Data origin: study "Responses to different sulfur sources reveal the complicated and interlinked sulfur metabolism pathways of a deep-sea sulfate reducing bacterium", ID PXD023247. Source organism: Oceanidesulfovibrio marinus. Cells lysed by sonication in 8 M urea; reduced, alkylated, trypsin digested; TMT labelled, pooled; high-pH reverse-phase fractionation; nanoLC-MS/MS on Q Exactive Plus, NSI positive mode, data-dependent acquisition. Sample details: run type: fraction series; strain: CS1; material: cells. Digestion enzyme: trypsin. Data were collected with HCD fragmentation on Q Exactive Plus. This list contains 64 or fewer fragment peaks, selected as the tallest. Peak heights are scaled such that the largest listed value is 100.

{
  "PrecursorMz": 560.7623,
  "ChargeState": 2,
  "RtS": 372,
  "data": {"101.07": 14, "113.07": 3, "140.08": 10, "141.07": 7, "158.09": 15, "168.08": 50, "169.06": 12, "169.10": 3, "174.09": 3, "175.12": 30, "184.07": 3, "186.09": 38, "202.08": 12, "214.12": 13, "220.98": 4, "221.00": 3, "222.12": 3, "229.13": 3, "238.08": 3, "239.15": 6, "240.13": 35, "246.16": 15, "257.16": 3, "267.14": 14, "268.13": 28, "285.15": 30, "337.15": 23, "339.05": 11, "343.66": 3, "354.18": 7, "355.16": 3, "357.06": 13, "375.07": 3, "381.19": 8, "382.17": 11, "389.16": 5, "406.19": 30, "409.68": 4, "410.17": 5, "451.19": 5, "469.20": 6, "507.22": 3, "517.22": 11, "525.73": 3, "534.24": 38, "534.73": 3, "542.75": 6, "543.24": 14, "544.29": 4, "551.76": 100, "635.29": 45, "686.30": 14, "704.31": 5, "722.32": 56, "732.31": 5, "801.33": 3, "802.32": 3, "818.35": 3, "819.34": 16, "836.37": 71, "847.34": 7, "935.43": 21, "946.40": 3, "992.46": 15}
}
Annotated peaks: 175.12 (y1+ +R), 246.16 (y2+ +A), 406.19 (y3+ +C[+57.0215]), 534.24 (y4+ +Q), 635.29 (y5+ +T), 722.32 (y6+ +S), 836.37 (y7+ +N), 935.43 (y8+ +V), 992.46 (y9+ +G), 186.09 (b2+ +QG), 285.15 (b3+ +V), 946.40 (b9+), 229.13 (y2-NH3+), 389.16 (y3-NH3+), 517.22 (y4-NH3+), 704.31 (y6-H2O+), 818.35 (y7-H2O+), 819.34 (y7-NH3+), 409.68 (y7-H2O++), 410.17 (y7-NH3++), 168.08 (b2-H2O+), 169.06 (b2-NH3+), 267.14 (b3-H2O+), 268.13 (b3-NH3+), 381.19 (b4-H2O+), 382.17 (b4-NH3+), 469.20 (b5-NH3+), 101.07 (a1+), 158.09 (a2+), 257.16 (a3+), 551.76 (p-H2O++), 174.09 (internal-NS-CO), 184.07 (internal-NS-H2O), 202.08 (internal-NS), 214.12 (internal-VN)
First choice: QGVNSTQC[+57.0215]AR - 99%
Modifications: carbamidomethylation on C8
Molecular formula: C42H73N17O17S
Theoretical neutral mass: 1119.5091 Da
Explained intensity: 78%
Bonds covered: 9 of 9
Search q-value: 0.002